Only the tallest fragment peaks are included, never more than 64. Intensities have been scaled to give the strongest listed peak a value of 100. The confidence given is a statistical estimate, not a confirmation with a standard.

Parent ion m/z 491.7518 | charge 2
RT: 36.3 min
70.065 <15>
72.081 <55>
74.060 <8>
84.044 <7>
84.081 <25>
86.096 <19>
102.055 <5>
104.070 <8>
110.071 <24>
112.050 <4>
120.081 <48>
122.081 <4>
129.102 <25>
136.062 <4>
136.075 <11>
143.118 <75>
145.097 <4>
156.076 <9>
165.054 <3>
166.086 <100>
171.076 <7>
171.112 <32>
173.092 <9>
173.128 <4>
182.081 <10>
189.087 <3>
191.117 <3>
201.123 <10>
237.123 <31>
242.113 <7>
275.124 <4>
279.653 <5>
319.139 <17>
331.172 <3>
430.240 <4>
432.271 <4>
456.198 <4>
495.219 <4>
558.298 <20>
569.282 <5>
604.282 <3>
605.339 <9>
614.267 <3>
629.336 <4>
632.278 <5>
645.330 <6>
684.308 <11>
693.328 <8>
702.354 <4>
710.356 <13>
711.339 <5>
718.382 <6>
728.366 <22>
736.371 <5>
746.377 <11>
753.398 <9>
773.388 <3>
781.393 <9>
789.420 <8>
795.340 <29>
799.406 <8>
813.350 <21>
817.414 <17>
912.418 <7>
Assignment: SSRVQSTAF
Certainty: firm
Mods: none; Molecular formula: C41H67N13O15; Precursor mass error: +1.1 ppm; Share of listed intensity explained: 41%; Taxon: Homo sapiens; Measured neutral mass: 981.489 Da; Residues the ladder does not order: S1-R3
Fragment annotation: y1 +F = 166.086, y2 +A = 237.123, b3 +SSR = 331.172, b4 +V = 430.240, b5 +Q = 558.298, b5++ = 279.653, b6 +S = 645.330, b7 +T = 746.377, b8 +A = 817.414, b7-H2O = 728.366, b8-H2O = 799.406, a7 = 718.382, a8 = 789.420, immonium V = 72.081, immonium T = 74.060, immonium Q-NH3 = 84.044, immonium F = 120.081

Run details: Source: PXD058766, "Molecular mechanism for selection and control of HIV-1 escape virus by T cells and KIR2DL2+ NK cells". Organisms in this study: Homo sapiens and Human immunodeficiency virus 1. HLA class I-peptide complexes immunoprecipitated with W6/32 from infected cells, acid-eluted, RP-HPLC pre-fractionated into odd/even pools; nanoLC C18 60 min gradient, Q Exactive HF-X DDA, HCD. Sample conditions: strain: CD4.221-C*12:02; material: B lymphoblastoid cells; treatment: HIV-1 NL4-3 infection; genotype: virus wild type; time: 3 days post infection; extract: HLA class I peptides (W6/32 immunoprecipitation); fraction: odd fraction pool. The peptides went into the measurement without being digested by a protease.